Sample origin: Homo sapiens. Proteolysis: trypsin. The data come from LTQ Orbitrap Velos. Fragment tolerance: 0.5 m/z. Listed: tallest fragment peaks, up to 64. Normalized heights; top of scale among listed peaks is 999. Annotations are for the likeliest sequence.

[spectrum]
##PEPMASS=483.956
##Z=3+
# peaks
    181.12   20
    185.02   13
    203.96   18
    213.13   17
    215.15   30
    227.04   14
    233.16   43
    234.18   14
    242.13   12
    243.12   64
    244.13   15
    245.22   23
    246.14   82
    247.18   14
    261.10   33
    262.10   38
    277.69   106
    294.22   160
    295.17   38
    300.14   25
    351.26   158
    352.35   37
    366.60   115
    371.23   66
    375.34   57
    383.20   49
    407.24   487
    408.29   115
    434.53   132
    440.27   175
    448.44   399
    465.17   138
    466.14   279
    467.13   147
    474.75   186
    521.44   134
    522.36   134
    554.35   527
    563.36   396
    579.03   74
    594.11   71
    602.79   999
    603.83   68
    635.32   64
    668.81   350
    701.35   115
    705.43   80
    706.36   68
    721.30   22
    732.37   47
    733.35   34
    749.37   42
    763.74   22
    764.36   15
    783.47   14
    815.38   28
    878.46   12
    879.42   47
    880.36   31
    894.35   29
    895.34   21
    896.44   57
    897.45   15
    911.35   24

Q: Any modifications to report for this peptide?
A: Yes. Present: a SILAC label on K2 and a heavy SILAC label on R11.

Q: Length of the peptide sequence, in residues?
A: The peptide is 11 residues long.

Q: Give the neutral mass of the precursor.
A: Using (m/z − 1.00728) × 3, the mass is 1448.846 Da.

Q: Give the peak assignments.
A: 181.12 is y1 +R[+6.0201], 294.22 is y2 +L, 407.24 is y3 +L, 554.35 is y4 +F, 277.69 is y4^2, 701.35 is y5 +F, 351.26 is y5^2, 815.38 is y6 +N, 521.44 is y8^2 +PE, 602.79 is y9^2 +Y, 668.81 is y10^2 +K[+4.0251], 246.14 is b2 +IK[+4.0251], 749.37 is b6, 375.34 is b6^2, 896.44 is b7 +F, 448.44 is b7^2, 732.37 is b6-17, 879.42 is b7-17, 366.60 is b6-17^2 or b6-18^2, 880.36 is b7-17 13C, 897.45 is b7 13C

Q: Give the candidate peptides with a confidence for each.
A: IK[+4.0251]YPENFFLLR[+6.0201]
Estimated probability: 0.99

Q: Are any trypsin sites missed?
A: Zero.

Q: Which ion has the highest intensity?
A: mz=602.79; ion=y9^2; description=the last 9 residues (YPENFFLLR), charge 2+